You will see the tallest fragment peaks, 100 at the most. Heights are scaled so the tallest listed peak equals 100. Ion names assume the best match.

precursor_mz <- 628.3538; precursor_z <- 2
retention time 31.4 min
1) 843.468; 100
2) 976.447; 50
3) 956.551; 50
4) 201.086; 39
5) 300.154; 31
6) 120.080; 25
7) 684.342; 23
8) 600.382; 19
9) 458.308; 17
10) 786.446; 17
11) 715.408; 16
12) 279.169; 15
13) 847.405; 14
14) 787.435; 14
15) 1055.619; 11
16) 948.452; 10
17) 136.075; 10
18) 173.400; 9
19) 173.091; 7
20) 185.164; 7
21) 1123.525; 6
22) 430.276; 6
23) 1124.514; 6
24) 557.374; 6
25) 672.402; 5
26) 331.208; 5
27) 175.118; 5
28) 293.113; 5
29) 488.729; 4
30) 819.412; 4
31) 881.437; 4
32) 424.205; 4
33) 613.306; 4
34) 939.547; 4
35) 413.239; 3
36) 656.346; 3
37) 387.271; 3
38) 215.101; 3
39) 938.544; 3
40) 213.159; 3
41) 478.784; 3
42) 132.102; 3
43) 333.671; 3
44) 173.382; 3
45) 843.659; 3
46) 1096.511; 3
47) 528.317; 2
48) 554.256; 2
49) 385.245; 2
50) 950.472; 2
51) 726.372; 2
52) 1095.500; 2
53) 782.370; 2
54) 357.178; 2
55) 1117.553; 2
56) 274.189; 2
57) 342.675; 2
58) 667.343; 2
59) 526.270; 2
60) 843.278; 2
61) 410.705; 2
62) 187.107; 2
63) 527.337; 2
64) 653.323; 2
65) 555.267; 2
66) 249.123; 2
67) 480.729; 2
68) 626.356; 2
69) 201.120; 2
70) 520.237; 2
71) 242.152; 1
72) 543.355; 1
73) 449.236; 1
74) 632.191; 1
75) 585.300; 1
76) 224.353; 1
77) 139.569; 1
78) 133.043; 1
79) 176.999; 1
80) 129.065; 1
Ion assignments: no ion series assigned
Possible peptides: no peptide assigned
Neutral mass: 1254.693 Da

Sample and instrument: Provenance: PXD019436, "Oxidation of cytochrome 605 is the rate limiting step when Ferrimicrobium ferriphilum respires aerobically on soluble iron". The sample comes from Ferrimicrobium acidiphilum DSM 19497. Conditions of this sample: run type: fraction series; strain: DSM 19497; material: cells; fraction: basic reverse phase fraction 07. Proteins were subjected to digestion with trypsin. Acquisition: HCD on Orbitrap Fusion.